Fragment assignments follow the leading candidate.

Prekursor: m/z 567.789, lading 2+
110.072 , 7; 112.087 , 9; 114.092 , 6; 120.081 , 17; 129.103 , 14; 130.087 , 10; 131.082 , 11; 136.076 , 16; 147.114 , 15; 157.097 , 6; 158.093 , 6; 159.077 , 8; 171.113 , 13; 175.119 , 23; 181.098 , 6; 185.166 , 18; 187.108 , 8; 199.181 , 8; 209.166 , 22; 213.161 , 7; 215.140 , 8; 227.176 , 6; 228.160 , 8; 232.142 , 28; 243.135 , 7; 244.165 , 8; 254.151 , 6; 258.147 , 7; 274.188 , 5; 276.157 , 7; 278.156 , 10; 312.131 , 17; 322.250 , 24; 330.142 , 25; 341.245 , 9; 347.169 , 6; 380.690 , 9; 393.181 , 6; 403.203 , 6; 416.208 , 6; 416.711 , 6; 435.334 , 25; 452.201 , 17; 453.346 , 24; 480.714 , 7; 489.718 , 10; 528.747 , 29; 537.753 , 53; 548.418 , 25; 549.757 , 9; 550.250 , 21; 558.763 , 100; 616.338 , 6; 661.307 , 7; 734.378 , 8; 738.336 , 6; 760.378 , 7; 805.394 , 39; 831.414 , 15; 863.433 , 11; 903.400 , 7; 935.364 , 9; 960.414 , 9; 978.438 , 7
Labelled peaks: {"y1-H2O": 129.103, "y1-NH3": 130.087, "a2": 131.082, "y1": 147.114, "b2": 159.077, "a3": 244.165, "b3-H2O": 254.151, "y2": 278.156, "y3": 393.181, "y6": 734.378, "y7": 863.433}
Peptide call: GTLEEVIDMK
Conf.: good
Runners-up: none
Mods: none
Chemical formula: C48H83N11O18S
Calculated monoisotopic mass: 1133.5638 Da
Matched intensity: 12%
Backbone bonds with an ion: 6 of 9
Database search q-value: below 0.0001
Measured neutral mass: 1133.563 Da
Residues the ladder does not order: G1-T2, E5-I7

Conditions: Digestion was done with trypsin. Frag. method: HCD.